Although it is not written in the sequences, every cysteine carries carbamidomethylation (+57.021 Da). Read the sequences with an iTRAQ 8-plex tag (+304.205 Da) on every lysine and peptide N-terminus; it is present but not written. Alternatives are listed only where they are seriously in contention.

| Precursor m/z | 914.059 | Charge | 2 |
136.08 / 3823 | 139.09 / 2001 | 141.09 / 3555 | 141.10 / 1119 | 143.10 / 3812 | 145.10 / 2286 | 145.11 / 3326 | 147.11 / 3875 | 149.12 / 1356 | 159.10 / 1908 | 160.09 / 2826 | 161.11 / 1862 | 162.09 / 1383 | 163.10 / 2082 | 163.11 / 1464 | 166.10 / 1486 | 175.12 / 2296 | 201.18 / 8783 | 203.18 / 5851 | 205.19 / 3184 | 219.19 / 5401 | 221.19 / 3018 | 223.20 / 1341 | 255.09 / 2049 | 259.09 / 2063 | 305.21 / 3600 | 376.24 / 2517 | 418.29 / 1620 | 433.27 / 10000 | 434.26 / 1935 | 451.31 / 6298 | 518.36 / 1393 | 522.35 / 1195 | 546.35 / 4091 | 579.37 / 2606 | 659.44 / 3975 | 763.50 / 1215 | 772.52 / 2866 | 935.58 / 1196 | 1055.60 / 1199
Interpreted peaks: 451.31 = y1, 522.35 = y2, 579.37 = y3, 763.50 = y5, 1055.60 = y7, 433.27 = b1, 546.35 = b2, 659.44 = b3, 772.52 = b4, 935.58 = b5, 518.36 = a2, 136.08 = Imm-Y, 305.21 = whole tag
Rank 1: QILLYEALGAK
ID confidence: confident, 99%
Other candidates: none close
Mods: only the fixed ones; Molecular formula: C71[13C]14H143N19[15N]2O22; Explained intensity: 37%; Residues the ladder does not order: A7-L8

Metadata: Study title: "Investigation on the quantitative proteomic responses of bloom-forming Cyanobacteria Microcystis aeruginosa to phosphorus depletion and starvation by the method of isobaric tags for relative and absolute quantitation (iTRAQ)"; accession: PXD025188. Sample source (organism): Microcystis aeruginosa. Sample conditions: strain: FACHB-905; material: cells; medium: BG-11 with varied phosphorus; time: 7 days; mixed conditions: phosphorus 5.4 mg/L (2 replicates), 0.054 mg/L (3 replicates), 0 mg/L (3 replicates); fraction: SCX fraction 6. Proteins were subjected to digestion with trypsin. MS instrument: Q Exactive HF | fragmentation: HCD.